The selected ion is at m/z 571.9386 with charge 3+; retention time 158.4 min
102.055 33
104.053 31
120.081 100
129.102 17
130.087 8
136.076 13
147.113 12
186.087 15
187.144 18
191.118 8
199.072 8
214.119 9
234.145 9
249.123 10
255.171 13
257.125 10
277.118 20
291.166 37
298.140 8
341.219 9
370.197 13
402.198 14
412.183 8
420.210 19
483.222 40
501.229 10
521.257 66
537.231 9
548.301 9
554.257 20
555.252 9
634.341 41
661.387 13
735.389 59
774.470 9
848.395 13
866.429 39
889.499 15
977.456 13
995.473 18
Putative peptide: ESVNAAFEMTLTEGSK (0.99)
Formula: C72H116N18O28S; Error: +0.7 ppm; Share of listed intensity explained: 82%; Bonds covered: 10 of 15; Taxon: Homo sapiens; Precursor neutral mass: 1712.794 Da; Order not fixed by the main ion series: E1-A5, A6-F7
Explained peaks: 120.081 = imm F; 521.257 = y5+; 735.389 = y7+; 634.341 = y6+; 483.222 = b5-H2O+; 866.429 = y8+; 291.166 = y3+; 102.055 = a1+; 104.053 = imm M; 554.257 = b6-H2O+; 277.118 = FE internal; 420.210 = y4+; 995.473 = y9+; 129.102 = y1-H2O+; 186.087 = NA internal; 402.198 = y4-H2O+; 977.456 = y9-H2O+; 147.113 = y1+; 249.123 = FE-CO internal; 501.229 = b5+; 257.125 = NAA internal; 214.119 = VN internal; 234.145 = y2+; 298.140 = b3-H2O+; 199.072 = b2-H2O+; 130.087 = y1-NH3+; 412.183 = b4-H2O+

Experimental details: Sample: Homo sapiens. Proteins were digested with trypsin. Peptides were fragmented with HCD.